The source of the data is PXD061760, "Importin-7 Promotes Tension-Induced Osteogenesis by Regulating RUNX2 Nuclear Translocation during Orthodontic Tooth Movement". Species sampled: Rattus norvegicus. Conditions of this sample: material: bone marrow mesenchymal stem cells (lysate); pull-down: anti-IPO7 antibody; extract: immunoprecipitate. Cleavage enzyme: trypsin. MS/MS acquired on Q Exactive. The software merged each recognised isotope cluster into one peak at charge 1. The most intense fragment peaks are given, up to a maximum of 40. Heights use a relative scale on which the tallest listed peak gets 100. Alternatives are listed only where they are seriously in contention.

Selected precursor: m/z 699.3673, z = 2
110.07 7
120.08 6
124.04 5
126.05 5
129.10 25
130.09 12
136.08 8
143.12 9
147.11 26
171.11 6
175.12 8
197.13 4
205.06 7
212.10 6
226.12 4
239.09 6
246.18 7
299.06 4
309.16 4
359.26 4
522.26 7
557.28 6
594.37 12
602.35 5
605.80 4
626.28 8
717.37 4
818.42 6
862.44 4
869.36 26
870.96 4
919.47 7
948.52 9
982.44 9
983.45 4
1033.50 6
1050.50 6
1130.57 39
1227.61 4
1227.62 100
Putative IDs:
1) GLPPNTTDQDLVK [99%]
Calculated monoisotopic mass: 1396.7198 Da; Mass error: +0.2 ppm; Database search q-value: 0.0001; Species: Rattus norvegicus; Measured neutral mass: 1396.720 Da
Assigned peaks: [(1227.62, "y11"), (1130.57, "y10"), (147.11, "y1"), (129.10, "y1-H2O"), (130.09, "y1-NH3"), (143.12, "a2"), (626.28, "PPNTTD internal"), (246.18, "y2"), (919.47, "y8"), (212.10, "PN internal"), (818.42, "y7"), (171.11, "b2"), (557.28, "y10-NH3 2+"), (1033.50, "y9"), (602.35, "y5"), (605.80, "y11-NH3 2+"), (309.16, "PPN internal"), (359.26, "y3"), (717.37, "y6")]